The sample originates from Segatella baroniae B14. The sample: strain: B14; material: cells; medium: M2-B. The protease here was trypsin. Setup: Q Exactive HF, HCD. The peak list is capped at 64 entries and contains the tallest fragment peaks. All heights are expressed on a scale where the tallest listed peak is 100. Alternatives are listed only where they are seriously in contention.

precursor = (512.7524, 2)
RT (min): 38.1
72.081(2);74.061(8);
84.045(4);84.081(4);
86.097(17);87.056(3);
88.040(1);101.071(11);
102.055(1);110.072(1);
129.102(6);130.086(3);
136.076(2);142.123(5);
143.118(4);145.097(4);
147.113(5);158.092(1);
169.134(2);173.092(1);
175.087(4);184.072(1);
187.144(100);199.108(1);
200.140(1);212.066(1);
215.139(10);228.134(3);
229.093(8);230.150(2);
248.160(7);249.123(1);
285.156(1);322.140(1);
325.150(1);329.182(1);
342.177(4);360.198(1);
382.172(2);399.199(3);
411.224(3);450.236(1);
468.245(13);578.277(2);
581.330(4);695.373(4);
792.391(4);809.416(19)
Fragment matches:
ion	m/z
imm. V	72.081
imm. T	74.061
imm. E-H2O	84.045
imm. K-NH3	84.081
imm. D	88.040
a1	102.055
y1-H2O	129.102
y1-NH3	130.086
y1	147.113
a2	249.123
y6	578.277
Proposed sequence: EFAVDAGTSK (confidence 60%)
Another precursor seems to contribute: TINNIGYTK (2+), giving b2 215.139, y2 248.160, b3 329.182, y3 411.224, y4 468.245, y5 581.330, y6 695.373, y7 809.416